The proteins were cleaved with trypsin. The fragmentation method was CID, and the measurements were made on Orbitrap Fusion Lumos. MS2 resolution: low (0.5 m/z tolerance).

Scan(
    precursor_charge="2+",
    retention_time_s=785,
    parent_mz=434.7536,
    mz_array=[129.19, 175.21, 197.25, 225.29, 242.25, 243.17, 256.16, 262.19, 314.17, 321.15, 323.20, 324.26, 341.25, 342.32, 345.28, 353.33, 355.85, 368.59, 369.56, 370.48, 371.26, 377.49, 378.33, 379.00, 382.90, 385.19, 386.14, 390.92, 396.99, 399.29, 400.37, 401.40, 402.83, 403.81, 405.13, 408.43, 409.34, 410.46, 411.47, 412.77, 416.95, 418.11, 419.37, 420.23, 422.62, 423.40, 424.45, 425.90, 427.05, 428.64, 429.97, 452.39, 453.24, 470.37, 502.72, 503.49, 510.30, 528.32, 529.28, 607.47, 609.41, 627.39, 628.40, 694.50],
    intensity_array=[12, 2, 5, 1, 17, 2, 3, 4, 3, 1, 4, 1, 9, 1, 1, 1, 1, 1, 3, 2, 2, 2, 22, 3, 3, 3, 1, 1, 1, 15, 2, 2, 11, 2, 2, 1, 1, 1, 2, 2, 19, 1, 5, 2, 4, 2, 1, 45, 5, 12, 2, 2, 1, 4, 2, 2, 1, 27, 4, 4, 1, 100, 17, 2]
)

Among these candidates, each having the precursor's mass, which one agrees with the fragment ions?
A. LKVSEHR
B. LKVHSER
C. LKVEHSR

It's C: LKVEHSR. Matched fragment ions of the b and y series: 9 for A, 9 for B and 12 for C.

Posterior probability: 99%
Assignments: 242.25 = b2 | 262.19 = y2 | 314.17 = y5++ | 341.25 = b3 | 378.33 = y6++ | 399.29 = y3 | 400.37 = y3 isotope | 425.90 = parent-H2O++ | 470.37 = b4 | 528.32 = y4 | 529.28 = y4 isotope | 607.47 = b5 | 627.39 = y5 | 628.40 = y5 isotope